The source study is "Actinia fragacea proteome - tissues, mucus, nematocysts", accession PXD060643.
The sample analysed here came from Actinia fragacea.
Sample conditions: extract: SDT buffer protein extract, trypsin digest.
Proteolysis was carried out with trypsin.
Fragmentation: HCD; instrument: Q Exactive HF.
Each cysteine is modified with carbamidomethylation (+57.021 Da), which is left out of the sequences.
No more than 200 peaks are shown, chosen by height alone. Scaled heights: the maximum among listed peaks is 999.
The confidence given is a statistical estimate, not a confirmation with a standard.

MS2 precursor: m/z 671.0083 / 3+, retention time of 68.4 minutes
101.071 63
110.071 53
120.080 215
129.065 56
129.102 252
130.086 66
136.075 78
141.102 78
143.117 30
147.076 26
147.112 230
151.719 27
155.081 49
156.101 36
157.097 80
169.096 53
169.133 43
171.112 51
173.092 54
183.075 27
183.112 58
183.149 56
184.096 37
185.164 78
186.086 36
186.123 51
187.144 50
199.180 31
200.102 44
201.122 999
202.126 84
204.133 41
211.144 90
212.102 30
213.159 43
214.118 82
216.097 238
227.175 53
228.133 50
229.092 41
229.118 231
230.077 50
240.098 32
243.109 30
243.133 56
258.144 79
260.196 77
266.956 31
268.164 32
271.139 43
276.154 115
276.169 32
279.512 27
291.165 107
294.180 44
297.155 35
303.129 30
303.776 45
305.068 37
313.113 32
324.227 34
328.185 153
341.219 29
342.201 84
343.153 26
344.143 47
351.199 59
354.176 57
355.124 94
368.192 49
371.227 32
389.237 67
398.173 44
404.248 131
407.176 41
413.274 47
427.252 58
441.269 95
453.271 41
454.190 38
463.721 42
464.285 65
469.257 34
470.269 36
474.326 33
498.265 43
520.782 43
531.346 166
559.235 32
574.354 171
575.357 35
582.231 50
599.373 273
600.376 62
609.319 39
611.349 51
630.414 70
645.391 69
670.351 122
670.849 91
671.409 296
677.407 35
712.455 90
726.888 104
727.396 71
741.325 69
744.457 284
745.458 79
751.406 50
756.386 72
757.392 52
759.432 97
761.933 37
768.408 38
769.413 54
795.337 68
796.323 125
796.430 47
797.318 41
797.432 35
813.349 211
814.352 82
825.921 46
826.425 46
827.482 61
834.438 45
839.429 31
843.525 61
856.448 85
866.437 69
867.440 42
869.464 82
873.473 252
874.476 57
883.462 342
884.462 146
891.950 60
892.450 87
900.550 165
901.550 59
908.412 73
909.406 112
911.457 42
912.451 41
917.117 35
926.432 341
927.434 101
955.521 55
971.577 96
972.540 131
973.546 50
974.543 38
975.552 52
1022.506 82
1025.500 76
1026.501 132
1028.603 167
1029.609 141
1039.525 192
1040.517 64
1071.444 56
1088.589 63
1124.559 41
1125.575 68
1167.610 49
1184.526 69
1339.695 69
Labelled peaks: 147.112 y1, 276.154 y2, 389.237 y3, 599.373 y5, 712.455 y6, 827.482 y7, 1088.589 y9, 1339.695 y12, 726.888 y13(2+), 834.438 y15(2+), 891.950 y16(2+), 229.118 b2, 344.143 b3, 559.235 b5, 1184.526 b11, 129.102 y1-H2O, 130.086 y1-NH3, 258.144 y2-H2O, 371.227 y3-H2O, 768.408 y14-H2O(2+), 825.921 y15-NH3(2+), 201.122 a2, 228.133 internal-IGG, 324.227 internal-IPL, 453.271 internal-PLLE, 110.071 immonium H, 120.080 immonium F, 202.126 a2 iso1, 600.376 y5 iso1, 727.396 y13(2+) iso1, 826.425 y15-NH3(2+) iso1, 892.450 y16(2+) iso1
Sequence: DLDNTIGGHNFDIPLLEK
Est. probability: 0.99
Mods: none; Chemical formula: C89H139N23O30; Calculated mass: 2010.0058 Da; Intensity explained: 27%; Precursor neutral mass: 2010.003 Da; Peptide ends: one end was not made by the enzyme; Order not shown by the fragments: D1-L2, N4-T5, G7-H9, N10-F11, P14-L15